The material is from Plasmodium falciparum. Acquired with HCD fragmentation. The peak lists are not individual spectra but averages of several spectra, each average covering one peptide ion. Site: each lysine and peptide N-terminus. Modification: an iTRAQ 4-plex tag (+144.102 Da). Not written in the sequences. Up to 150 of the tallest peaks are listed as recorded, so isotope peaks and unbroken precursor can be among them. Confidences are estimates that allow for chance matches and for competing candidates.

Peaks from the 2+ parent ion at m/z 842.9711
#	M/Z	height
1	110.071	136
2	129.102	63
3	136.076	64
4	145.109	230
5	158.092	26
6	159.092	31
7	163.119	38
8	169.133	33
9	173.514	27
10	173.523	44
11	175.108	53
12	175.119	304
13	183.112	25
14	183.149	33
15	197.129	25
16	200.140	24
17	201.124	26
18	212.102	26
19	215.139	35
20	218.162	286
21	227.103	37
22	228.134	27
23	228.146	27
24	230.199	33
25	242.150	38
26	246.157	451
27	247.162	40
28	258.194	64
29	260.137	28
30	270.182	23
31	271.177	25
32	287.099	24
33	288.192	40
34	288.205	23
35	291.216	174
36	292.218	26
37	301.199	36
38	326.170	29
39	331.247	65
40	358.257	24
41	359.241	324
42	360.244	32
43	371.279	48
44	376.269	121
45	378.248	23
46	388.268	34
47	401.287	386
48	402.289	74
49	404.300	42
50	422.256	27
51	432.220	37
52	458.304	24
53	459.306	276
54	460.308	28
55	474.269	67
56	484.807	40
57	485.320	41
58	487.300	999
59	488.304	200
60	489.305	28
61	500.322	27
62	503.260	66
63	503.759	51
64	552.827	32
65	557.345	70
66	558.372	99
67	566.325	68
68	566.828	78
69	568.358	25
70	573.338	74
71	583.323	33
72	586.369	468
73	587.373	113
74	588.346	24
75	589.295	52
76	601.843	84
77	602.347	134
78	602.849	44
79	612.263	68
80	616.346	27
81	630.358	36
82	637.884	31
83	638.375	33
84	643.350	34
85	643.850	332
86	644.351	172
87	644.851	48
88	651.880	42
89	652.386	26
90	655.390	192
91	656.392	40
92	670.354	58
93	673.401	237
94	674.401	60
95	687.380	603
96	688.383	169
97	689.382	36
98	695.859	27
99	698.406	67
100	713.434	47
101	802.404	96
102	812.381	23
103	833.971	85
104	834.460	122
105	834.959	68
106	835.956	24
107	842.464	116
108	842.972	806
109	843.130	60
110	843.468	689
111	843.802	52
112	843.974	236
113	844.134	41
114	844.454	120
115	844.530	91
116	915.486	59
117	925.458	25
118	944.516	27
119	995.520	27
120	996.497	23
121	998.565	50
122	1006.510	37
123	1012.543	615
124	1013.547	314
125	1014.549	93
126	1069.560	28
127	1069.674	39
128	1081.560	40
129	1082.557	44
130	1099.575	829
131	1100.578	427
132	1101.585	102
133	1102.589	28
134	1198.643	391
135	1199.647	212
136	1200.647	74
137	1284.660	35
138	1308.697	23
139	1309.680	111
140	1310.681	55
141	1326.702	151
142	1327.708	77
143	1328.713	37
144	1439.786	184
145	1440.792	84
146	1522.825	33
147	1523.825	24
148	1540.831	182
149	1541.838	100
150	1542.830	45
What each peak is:
145.109  tag ion
158.092  y1-NH3
175.119  y1
200.140  QV-CO internal
218.162  a1
228.134  QV internal
242.150  LQ internal
246.157  b1
247.162  b1 M+1
271.177  y2-NH3
287.099  DNG internal
288.205  y2
326.170  PLD internal
331.247  a2
359.241  b2
360.244  b2 M+1
401.287  y3
402.289  y3 M+1
459.306  a3
460.308  a3 M+1
487.300  b3
488.304  b3 M+1
489.305  b3 M+2
558.372  a4
568.358  b4-H2O
573.338  y5
586.369  b4
587.373  b4 M+1
612.263  PLDNGD internal
655.390  b5-H2O
656.392  b5-H2O M+1
670.354  y6-NH3
673.401  b5
674.401  b5 M+1
687.380  y6
688.383  y6 M+1
689.382  y6 M+2
802.404  y7
833.971  p-H2O++
834.460  p-NH3++
834.959  p-NH3++ M+1
842.972  p++
843.468  p++ M+1
843.974  p++ M+2
915.486  y8
995.520  y9-NH3
998.565  b8
1012.543  y9
1013.547  y9 M+1
1014.549  y9 M+2
1081.560  y10-H2O
1082.557  y10-NH3
1099.575  y10
1100.578  y10 M+1
1101.585  y10 M+2
1102.589  y10 M+3
1198.643  y11
1199.647  y11 M+1
1200.647  y11 M+2
1284.660  b11
1308.697  y12-H2O
1309.680  y12-NH3
1310.681  y12-NH3 M+1
1326.702  y12
1327.708  y12 M+1
1328.713  y12 M+2
1439.786  y13
1440.792  y13 M+1
Ranked matches:
#1 TLQVSPLDNGDLIR, probability 99%
Formula: C70[13C]3H125N20[15N]O24
Calculated mass: 1683.9277 Da
Cleavages seen: 12 of 13
Order not shown by the fragments: G10-D11